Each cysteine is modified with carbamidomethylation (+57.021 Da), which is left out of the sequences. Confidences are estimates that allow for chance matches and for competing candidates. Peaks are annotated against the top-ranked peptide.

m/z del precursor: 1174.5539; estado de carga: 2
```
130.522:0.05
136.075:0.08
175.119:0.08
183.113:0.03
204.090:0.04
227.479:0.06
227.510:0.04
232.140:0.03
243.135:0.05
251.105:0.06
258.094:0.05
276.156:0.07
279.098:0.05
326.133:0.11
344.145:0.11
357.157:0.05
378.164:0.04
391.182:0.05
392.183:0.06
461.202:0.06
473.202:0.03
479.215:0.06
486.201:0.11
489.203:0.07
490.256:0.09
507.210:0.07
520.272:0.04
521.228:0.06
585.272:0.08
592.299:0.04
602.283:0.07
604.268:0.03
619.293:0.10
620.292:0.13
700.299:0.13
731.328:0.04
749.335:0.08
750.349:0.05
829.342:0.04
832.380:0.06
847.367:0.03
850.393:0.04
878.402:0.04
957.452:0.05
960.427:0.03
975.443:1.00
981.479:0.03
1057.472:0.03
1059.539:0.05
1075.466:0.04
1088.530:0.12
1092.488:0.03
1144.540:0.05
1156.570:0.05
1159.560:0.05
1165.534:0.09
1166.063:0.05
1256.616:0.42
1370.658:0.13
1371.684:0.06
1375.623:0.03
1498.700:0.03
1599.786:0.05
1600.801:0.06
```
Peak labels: 276.156 = y2 +EK; 391.182 = y3 +D; 490.256 = y4 +V; 619.293 = y5 +E; 878.402 = y7 +CV; 975.443 = y8 +P; 1088.530 = y9 +L; 1159.560 = y10 +A; 1256.616 = y11 +P; 1370.658 = y12 +N; 1498.700 = y13 +Q; 1599.786 = y14 +T; 344.145 = b3 +EVD; 507.210 = b4 +Y; 620.292 = b5 +L; 749.335 = b6 +E; 850.393 = b7 +T; 1092.488 = b9 +QN; 957.452 = y8-H2O; 326.133 = b3-H2O; 489.203 = b4-H2O; 602.283 = b5-H2O; 731.328 = b6-H2O; 832.380 = b7-H2O; 960.427 = b8-H2O; 1075.466 = b9-NH3; 479.215 = a4; 592.299 = a5; 1165.534 = prec-H2O++; 243.135 = int LE; 279.098 = int DY; 357.157 = int PCV; 378.164 = int VDY; 392.183 = int DYL; 473.202 = int ETQN; 486.201 = int PCVE; 521.228 = int DYLE; 585.272 = int PCVEV; 700.299 = int PCVEVD; 136.075 = imm(Y); 1600.801 = y14 13C
ID: EVDYLETQNPALPCVEVDEK
Match probability: 0.99
Precursor error: +1.8 ppm | Share of listed intensity explained: 80% | From protein: Olfactomedin-like protein 3 (OLFML3, Q0VCP3) | Protein positions: 93-112 | Observed mass: 2347.093 Da | Stretches of unproven order: E1-D3, C14-V15, E19-K20

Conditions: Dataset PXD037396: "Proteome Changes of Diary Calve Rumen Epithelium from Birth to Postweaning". This one is from Bos taurus. Conditions of this sample: strain: Holstein; material: rumen epithelium. The proteins underwent trypsin digestion. The instrument was Q Exactive HF, and the fragmentation method was HCD.